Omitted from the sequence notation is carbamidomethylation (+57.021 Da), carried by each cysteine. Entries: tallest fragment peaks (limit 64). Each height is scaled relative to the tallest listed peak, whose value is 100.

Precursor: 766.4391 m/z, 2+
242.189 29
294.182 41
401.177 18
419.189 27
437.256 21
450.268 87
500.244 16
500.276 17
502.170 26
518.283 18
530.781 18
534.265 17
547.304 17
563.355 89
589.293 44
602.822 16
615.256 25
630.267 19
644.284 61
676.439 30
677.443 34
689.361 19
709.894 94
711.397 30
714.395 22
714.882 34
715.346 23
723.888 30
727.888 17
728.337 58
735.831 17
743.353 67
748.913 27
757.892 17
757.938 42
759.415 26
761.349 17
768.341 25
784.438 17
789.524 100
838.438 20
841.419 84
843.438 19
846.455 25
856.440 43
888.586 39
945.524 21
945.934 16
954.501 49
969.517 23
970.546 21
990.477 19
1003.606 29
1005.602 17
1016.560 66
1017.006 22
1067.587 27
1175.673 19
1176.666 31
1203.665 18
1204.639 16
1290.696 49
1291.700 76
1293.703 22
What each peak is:
- 242.189: b2
- 294.182: y2
- 450.268: y4
- 563.355: y5
- 644.284: b6
- 676.439: y6
- 709.894: y13 2+
- 743.353: b7
- 757.938: precursor-NH3 2+
- 789.524: y7
- 838.438: b8-H2O
- 856.440: b8
- 888.586: y8
- 969.517: b9
- 1003.606: y9
- 1175.673: y11
- 1290.696: y12
- 1291.700: y12 iso1
Peptide: LKDGDDVIIIGVFK
Confidence in the match: 0.99
Other candidates: -
Chemical formula: C71H118N16O21 | Precursor error: -1.4 ppm | Matched intensity: 44% | Bonds covered: 10 of 13 | Protein's organism: Homo sapiens | Precursor neutral mass: 1530.864 Da | Residues whose order the peaks leave open: G4-D5, G11-V12, F13-K14

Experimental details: The sample is from Homo sapiens. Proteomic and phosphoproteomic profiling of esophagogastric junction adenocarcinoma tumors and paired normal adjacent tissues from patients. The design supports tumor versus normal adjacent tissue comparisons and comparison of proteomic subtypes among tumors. The sample: material: esophagogastric junction tissue. The proteins underwent trypsin digestion. Instrument of acquisition: autoflex.